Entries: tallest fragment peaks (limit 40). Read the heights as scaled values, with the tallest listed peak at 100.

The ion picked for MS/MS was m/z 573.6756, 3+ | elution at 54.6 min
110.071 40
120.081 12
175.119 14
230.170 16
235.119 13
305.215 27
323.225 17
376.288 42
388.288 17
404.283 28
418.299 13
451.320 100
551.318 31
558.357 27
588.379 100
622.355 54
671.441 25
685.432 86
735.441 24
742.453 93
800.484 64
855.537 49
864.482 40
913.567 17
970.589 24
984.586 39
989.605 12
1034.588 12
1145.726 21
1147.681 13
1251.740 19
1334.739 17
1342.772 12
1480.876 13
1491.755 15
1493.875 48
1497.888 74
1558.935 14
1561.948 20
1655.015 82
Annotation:
y1 451.320
y2 588.379
y3 685.432
y4 742.453
y5 855.537
y6 984.586
b1 404.283
b2 551.318
b3 622.355
b4 735.441
b5 864.482
b7 1034.588
y9-64 1251.740
b3-64 558.357
b4-64 671.441
b5-64 800.484
b6-64 913.567
b7-64 970.589
a1 376.288
int PH 235.119
Imm-H 110.071
intact tag 305.215
Possible peptides:
* (tmtpro)-VM(ox)ALELGPHK(tmtpro) - secure, 99%
Theoretical neutral mass: 1718.0046 Da
Intensity explained: 69%
Cleavages seen: 9 of 9
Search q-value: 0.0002
Organism: Rattus norvegicus
Measured neutral mass: 1718.005 Da
Residues the ladder does not order: none

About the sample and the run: The sample comes from Rattus norvegicus. The sample: material: hippocampus; time: aged (70 weeks old at start); tmt mix: ethanol gavage and water gavage rats; fraction: 8. The enzyme used for digestion was trypsin. Data were collected on Q Exactive HF.